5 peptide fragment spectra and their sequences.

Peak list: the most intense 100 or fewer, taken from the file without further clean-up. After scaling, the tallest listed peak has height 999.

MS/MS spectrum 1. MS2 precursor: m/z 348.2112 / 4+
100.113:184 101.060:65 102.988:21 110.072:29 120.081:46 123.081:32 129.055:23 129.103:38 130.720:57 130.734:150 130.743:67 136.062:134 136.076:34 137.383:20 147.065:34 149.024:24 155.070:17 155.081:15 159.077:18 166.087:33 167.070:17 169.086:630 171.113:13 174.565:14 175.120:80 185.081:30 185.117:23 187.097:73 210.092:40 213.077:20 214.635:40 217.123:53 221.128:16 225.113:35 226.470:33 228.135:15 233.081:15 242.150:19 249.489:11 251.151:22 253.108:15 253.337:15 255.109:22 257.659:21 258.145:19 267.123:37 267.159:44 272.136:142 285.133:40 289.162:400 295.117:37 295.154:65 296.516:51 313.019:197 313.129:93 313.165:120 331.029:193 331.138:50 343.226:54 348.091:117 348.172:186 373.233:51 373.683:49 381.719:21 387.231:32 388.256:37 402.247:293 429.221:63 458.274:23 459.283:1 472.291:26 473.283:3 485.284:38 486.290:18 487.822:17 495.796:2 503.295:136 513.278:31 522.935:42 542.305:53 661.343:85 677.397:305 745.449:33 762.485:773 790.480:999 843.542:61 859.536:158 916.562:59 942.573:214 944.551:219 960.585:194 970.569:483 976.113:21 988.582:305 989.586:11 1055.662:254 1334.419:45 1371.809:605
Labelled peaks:
y1 +R	175.120
y2 +N	289.162
y3 +I	402.247
y4 +T	503.295
b5	677.397
b5+++	226.470
b6 +L	790.480
b7+++ +P	296.516
b8 +T	988.582
y2-NH3	272.136
y4-H2O	485.284
b6-NH3++	387.231
b8-H2O	970.569
a6	762.485
a8	960.585
imm. H	110.072
y4-H2O 13C	486.290
b8 13C	989.586
Rank 1: HRLRNLPTINR (very strong, 98%)
Explained intensity: 44%
Bonds covered: 6 of 10
Neutral mass: 1388.816 Da
Residues whose order the peaks leave open: H1-N5

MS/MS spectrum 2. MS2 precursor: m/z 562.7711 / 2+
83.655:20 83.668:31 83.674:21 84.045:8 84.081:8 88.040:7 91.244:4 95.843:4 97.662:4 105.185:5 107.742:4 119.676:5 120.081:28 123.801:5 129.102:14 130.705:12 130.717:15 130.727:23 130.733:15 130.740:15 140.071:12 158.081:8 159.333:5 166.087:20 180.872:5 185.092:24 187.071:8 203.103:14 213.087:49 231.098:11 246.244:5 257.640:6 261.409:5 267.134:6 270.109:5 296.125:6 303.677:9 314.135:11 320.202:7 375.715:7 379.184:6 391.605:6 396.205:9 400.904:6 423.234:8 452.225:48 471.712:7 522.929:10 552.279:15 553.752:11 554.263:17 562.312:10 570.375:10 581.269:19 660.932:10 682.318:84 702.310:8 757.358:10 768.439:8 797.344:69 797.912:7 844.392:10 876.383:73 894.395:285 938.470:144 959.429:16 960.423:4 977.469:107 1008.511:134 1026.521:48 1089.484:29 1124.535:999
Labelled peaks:
y1 +F	166.087
y2 +T	267.134
y3 +R	423.234
y4 +E	552.279
y7 +TRE	938.470
b2 +GE	187.071
b6	702.310
b3-H2O	270.109
b8-NH3++	471.712
prec-NH3++	554.263
prec	1124.535
imm. E-H2O	84.045
imm. F	120.081
Rank 1: GETREERTF (strong, 90%)
Explained intensity: 47%
Bonds covered: 5 of 8
Neutral mass: 1123.528 Da
Residues whose order the peaks leave open: G1-E2, T3-E5

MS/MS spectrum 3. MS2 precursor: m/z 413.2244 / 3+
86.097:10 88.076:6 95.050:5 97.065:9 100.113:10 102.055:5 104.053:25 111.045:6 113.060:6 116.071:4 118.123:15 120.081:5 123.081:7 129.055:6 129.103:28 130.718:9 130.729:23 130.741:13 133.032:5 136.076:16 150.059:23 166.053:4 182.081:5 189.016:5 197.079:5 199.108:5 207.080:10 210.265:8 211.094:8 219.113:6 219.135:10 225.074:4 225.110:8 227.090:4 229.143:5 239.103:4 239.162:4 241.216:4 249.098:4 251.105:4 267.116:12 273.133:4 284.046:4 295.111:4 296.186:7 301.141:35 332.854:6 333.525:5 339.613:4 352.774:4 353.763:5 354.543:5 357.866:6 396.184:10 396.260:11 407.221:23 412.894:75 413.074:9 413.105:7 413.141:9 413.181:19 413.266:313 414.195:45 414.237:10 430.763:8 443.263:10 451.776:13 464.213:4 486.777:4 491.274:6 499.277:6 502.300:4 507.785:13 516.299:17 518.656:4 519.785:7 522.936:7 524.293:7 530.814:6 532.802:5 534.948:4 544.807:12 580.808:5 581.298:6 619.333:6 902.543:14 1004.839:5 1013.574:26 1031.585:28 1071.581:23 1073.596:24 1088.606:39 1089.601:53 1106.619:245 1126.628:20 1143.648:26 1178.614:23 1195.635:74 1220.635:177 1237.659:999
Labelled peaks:
y1 +M	150.059
y2 +G	207.080
y4 +KE	464.213
b7	902.543
b7++	451.776
b8 +E	1031.585
b8++	516.299
b9 +G	1088.606
b9++	544.807
b2-NH3	296.186
b7-NH3++	443.263
b8-H2O	1013.574
b8-NH3++	507.785
b9-NH3	1071.581
prec-H2O+++	407.221
prec++	619.333
prec	1237.659
imm. E	102.055
imm. M	104.053
imm. F	120.081
Rank 1: RRFRASKEGM (strong, 90%)
Explained intensity: 45%
Bonds covered: 4 of 9
Neutral mass: 1236.651 Da
Residues whose order the peaks leave open: R1-S6

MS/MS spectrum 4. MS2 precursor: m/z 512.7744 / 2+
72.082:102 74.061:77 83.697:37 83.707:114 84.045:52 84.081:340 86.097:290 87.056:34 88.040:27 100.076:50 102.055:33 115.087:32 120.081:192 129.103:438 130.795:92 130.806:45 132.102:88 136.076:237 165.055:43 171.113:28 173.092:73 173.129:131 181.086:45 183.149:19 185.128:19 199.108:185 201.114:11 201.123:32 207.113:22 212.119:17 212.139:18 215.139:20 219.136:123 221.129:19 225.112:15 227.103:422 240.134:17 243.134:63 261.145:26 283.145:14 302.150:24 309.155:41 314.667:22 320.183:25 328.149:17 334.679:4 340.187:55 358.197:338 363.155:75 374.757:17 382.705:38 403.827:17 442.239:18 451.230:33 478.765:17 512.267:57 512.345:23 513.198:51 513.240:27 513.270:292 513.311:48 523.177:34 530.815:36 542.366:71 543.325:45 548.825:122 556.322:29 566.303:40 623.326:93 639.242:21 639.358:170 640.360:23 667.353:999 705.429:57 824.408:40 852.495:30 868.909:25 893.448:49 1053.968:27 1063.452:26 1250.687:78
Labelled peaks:
y1 +L	132.102
y2 +E	261.145
y3 +P	358.197
b2 +TP	199.108
b4 +RS	442.239
b6 +PQ	667.353
b7++ +P	382.705
b8 +E	893.448
y2-H2O	243.134
y3-H2O	340.187
a1	74.061
a2	171.113
a6	639.358
internal PRSPQ	566.303
imm. E-H2O	84.045
imm. L/I	86.097
imm. E	102.055
a6 13C	640.360
Rank 1: TPRSPQPEL (very strong, 99%)
Explained intensity: 37%
Bonds covered: 5 of 8
Neutral mass: 1023.534 Da
Residues whose order the peaks leave open: T1-P2, R3-S4, P5-Q6

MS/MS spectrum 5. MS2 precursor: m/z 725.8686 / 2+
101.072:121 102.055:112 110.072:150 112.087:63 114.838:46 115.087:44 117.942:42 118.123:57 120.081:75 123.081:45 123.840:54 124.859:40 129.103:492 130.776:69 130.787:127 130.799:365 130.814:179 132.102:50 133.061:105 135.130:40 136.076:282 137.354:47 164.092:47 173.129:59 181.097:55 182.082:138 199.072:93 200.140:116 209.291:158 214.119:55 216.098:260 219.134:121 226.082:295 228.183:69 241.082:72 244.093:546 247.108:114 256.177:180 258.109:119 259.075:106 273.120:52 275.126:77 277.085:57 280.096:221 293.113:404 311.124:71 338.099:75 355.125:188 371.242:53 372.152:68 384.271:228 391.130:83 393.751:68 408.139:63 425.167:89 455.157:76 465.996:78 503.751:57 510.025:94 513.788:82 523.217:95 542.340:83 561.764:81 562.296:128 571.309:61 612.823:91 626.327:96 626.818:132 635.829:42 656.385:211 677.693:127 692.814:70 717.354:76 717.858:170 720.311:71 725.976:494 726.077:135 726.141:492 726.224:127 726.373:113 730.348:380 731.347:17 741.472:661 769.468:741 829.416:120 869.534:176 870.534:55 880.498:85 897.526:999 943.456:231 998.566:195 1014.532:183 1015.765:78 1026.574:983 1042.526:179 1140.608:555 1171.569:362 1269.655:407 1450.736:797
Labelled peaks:
y1 +Y	182.082
y2 +E	311.124
y3 +N	425.167
b2 +RV	256.177
b3 +K	384.271
b5 +GT	542.340
b6 +N	656.385
b7 +I	769.468
b8 +Q	897.526
b9 +E	1026.574
b9++	513.788
b10 +N	1140.608
b11 +E	1269.655
y2-H2O	293.113
y3-NH3	408.139
b8-NH3	880.498
b10-NH3++	562.296
b11-H2O++	626.327
b11-NH3++	626.818
a2	228.183
a7	741.472
a8	869.534
prec-NH3++	717.354
prec	1450.736
internal GTN	273.120
internal QEN	372.152
imm. Q	101.072
imm. E	102.055
imm. R-NH3	112.087
imm. Y	136.076
a8 13C	870.534
Rank 1: RVKGTNIQENEY (very strong, 99%)
Explained intensity: 47%
Bonds covered: 9 of 11
Neutral mass: 1449.723 Da
Residues whose order the peaks leave open: R1-V2, G4-T5

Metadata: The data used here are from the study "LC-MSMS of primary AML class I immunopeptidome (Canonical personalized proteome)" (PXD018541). Derived from Homo sapiens. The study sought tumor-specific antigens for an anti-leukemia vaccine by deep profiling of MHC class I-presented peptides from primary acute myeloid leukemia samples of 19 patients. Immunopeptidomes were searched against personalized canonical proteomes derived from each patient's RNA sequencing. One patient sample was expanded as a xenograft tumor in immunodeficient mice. The workflow contained no protease digestion step. Note that the instrument was Q Exactive HF.